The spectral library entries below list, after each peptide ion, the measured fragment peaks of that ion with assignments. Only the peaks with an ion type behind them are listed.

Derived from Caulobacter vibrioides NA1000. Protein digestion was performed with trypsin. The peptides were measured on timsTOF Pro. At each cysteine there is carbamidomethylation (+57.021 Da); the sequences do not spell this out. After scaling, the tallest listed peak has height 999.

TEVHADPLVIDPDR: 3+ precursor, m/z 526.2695
• (213.084, 70) "b2-18"
• (324.128, 70) "HAD internal"
• (370.173, 72) "y3-17"
• (387.197, 999) "y3"
• (502.231, 351) "y4"
• (538.260, 66) "b5"
• (615.311, 228) "y5"
• (653.286, 132) "b6"
• (714.379, 130) "y6"
• (750.341, 56) "b7"
• (835.431, 418) "a8"
• (845.419, 182) "b8-18"
• (863.424, 393) "b8"
• (934.501, 58) "a9"
• (962.501, 113) "b9"
Estimated confidence: 99%